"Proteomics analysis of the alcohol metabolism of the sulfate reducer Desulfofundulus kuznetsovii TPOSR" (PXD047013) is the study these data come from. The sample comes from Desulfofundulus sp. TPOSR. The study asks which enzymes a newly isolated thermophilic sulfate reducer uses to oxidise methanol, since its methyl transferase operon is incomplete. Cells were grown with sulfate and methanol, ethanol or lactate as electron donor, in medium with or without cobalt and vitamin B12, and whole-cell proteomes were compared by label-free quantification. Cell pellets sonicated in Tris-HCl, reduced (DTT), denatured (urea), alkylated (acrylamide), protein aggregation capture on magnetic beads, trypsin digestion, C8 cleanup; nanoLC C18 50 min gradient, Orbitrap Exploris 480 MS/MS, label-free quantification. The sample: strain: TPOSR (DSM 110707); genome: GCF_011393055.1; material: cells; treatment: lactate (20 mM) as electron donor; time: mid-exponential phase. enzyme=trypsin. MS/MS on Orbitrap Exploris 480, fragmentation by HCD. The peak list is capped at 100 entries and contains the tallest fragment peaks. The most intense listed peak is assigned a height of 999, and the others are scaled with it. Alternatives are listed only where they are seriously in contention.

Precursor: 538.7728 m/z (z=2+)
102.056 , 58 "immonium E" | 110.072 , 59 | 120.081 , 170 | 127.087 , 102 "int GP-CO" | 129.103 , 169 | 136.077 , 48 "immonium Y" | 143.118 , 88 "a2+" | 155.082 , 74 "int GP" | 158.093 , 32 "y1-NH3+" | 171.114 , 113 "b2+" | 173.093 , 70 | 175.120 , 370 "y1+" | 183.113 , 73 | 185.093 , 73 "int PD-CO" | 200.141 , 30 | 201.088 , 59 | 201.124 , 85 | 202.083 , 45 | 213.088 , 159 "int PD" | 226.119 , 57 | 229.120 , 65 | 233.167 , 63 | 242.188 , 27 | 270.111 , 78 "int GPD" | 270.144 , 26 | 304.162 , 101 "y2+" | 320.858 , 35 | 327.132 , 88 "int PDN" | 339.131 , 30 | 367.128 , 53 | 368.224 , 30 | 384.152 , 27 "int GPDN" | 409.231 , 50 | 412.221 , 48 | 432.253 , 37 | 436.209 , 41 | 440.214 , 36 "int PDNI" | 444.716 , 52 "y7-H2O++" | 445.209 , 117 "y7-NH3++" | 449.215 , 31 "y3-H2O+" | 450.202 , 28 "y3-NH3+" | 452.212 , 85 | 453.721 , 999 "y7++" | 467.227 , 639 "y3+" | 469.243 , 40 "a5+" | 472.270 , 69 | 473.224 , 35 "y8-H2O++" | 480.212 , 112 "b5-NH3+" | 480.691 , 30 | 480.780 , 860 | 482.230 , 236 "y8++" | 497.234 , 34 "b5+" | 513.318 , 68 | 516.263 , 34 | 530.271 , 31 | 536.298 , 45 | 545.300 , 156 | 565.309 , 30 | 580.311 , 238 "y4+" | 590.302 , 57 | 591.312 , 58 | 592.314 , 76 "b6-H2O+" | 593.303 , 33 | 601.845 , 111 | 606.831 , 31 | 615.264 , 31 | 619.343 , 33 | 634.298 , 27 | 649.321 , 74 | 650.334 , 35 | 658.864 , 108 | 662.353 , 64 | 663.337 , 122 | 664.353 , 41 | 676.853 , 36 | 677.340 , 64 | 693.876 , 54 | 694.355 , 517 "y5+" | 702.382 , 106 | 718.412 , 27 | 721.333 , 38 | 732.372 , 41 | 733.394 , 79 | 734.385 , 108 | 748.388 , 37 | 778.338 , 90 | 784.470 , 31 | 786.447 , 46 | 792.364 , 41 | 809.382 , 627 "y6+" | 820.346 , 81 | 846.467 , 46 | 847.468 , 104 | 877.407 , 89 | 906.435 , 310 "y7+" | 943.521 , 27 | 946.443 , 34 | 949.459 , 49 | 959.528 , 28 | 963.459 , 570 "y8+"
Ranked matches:
1) LGPDNIYER: secure
Modified residues: none
Calculated mass: 1075.5298 Da
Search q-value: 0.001
Protein match: Adenylylsulfate reductase subunit A (SAMN02745219_03058, A0A1M6L506)
Specificity: one end was not made by the enzyme
Residues the ladder does not order: none